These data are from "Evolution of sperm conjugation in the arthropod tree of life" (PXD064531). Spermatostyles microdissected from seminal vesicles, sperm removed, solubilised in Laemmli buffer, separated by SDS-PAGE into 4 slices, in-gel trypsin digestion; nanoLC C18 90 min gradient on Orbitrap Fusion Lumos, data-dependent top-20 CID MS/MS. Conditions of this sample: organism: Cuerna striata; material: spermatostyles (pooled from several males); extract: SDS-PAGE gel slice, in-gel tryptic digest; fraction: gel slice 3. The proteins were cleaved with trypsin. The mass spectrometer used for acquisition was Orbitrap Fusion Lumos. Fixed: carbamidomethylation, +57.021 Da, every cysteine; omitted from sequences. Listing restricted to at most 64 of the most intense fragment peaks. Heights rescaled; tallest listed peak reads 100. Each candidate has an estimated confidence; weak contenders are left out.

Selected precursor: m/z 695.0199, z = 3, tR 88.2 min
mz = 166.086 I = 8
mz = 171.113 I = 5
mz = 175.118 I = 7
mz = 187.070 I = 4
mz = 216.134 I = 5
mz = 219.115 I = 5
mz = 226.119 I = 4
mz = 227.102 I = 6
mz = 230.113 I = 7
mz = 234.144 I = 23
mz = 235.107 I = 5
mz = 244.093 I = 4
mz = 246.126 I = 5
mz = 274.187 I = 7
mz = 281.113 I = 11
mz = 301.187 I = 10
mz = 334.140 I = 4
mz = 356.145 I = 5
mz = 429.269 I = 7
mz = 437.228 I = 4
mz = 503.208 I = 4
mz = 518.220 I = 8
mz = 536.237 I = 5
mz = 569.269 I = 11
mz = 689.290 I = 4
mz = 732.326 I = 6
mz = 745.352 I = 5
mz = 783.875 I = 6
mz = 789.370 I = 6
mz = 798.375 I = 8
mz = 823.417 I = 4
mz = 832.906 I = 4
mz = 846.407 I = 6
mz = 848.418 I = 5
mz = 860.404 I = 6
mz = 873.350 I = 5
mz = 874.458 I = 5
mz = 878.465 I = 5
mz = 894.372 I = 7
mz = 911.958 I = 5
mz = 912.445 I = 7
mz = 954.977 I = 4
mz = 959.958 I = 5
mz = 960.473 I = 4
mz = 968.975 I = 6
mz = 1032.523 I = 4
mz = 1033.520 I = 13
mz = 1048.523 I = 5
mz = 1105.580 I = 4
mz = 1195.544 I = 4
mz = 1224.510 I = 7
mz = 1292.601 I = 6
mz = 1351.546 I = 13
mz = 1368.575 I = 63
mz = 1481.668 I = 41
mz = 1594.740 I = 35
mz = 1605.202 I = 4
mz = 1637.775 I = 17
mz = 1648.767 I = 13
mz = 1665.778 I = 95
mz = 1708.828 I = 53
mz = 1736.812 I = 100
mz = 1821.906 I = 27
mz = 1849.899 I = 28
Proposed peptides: {"RPAEDYSYRDDILAALSK": "95%"}
Modifications: none
Precursor mass error: -0.1 ppm
Bond coverage: 9 of 17
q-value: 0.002
Observed mass: 2082.038 Da
Ion assignments:
y2 +SK 234.144
b5 569.269
b6 +Y 732.326
b11 1368.575
b12 +I 1481.668
b13 +L 1594.740
b14 +A 1665.778
b15 +A 1736.812
b16 +L 1849.899
b17^2 +S 968.975
y2-H2O 216.134
y17-H2O^2 954.977
b11-NH3 1351.546
b13-NH3^2 789.370
b14-NH3 1648.767
b15-NH3^2 860.404
b17-H2O^2 959.958
a14 1637.775
a15 1708.828
a16 1821.906